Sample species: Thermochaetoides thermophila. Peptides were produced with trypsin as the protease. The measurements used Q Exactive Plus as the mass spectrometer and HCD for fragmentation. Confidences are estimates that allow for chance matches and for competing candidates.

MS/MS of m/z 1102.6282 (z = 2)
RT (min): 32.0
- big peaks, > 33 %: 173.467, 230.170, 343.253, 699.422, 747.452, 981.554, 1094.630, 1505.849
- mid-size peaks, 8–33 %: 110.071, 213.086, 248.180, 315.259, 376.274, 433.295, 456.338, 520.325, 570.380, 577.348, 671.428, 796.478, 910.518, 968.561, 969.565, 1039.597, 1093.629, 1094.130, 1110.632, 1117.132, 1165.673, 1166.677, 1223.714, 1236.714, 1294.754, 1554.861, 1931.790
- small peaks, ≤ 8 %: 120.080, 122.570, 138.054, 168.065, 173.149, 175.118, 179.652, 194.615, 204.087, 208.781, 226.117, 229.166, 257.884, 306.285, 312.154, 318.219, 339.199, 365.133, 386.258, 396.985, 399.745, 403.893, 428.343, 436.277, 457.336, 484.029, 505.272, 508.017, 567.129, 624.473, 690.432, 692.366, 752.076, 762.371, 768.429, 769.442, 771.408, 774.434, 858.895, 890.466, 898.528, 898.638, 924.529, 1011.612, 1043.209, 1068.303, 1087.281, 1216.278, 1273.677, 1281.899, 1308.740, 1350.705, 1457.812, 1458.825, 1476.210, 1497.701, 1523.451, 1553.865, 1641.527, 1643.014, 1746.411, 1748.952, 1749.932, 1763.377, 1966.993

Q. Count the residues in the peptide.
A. The peptide has 18 residues.

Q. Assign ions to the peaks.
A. 376.27 -> y_1+ +K[TMT6plex], 433.30 -> y_2+ +G, 520.33 -> y_3+ +S, 577.35 -> y_4+ +G, 690.43 -> y_5+ +L, 747.45 -> y_6+ +G, 910.52 -> y_7+ +Y, 981.55 -> y_8+ +A, 1094.63 -> y_9+ +I, 1165.67 -> y_10+ +A, 1236.71 -> y_11+ +A, 1505.85 -> y_14+ +PTA, 1748.95 -> y_16+ +NE, 343.25 -> b_1+ +[TMT6plex]-I, 456.34 -> b_2+ +I, 570.38 -> b_3+ +N, 699.42 -> b_4+ +E, 796.48 -> b_5+ +P, 968.56 -> b_7+ +TA, 1039.60 -> b_8+ +A, 1110.63 -> b_9+ +A, 1223.71 -> b_10+ +I, 1294.75 -> b_11+ +A, 1457.81 -> b_12+ +Y, 315.26 -> a_1+, 428.34 -> a_2+, 671.43 -> a_4+, 1093.63 -> p-H2O++, 1094.13 -> p-NH3++, 230.17 -> tag ion, 969.57 -> b_7+ isotope, 1166.68 -> y_10+ isotope, 1458.83 -> b_12+ isotope

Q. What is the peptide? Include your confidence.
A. [TMT6plex]-IINEPTAAAIAYGLGSGK[TMT6plex] - 0.90

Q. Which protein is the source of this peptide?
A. Ribosome-associated molecular chaperone SSB1 (SSB1, G0SCU5, Chaetomium thermophilum), residues 175 to 192.

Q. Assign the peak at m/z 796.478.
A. The peak at m/z 796.478 is the ion b_5+, which here means the first 5 residues (IINEP), charge 1+.

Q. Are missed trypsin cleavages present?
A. Zero missed sites.

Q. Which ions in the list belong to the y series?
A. y1, y2, y3, y4, y5, y6, y7, y8, y9, y10, y11, y14 and y16.